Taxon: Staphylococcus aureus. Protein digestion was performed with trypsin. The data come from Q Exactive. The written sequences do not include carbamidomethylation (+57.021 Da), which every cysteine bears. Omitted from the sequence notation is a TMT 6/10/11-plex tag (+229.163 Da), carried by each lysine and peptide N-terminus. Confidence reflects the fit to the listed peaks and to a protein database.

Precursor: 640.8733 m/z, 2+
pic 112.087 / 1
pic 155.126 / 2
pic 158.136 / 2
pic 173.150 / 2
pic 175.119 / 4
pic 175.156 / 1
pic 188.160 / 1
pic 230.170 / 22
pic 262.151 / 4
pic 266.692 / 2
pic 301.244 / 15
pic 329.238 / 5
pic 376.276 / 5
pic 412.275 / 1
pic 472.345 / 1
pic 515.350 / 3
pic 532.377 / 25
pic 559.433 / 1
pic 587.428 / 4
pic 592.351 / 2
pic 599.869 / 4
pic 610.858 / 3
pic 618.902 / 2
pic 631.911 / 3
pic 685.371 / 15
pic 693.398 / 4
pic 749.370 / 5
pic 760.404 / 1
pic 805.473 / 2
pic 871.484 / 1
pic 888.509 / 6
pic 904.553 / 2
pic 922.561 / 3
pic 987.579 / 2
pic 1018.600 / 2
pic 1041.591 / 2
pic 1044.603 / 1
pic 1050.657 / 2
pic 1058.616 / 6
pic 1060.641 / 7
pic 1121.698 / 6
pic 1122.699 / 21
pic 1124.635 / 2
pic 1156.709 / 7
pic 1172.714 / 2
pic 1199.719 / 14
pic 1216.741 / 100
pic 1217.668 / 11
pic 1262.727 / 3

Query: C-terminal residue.
Arginine, written R.

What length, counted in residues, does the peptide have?
Number of residues: 7.

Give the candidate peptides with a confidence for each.
VM[Oxidation]GTDKR [secure]

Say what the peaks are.
175.119 (y_1), 532.377 (y_2), 805.473 (y_5), 329.238 (b_1), 749.370 (b_5), 515.350 (y_2-NH3), 888.509 (y_6-CH4SO), 412.275 (b_2-CH4SO), 685.371 (b_5-CH4SO), 301.244 (a_1), 112.087 (immonium R-NH3), 230.170 (cleaved tag)

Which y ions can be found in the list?
y1, y2 and y5.

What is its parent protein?
protein-serine/threonine phosphatase (D7S40_01680, A0A641AAG6), residues 167 to 173; number of other genes with the same peptide: 6.

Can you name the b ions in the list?
b1 and b5.

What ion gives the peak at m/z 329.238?
m/z 329.238, ion b_1, the first residue (V), charge 1+.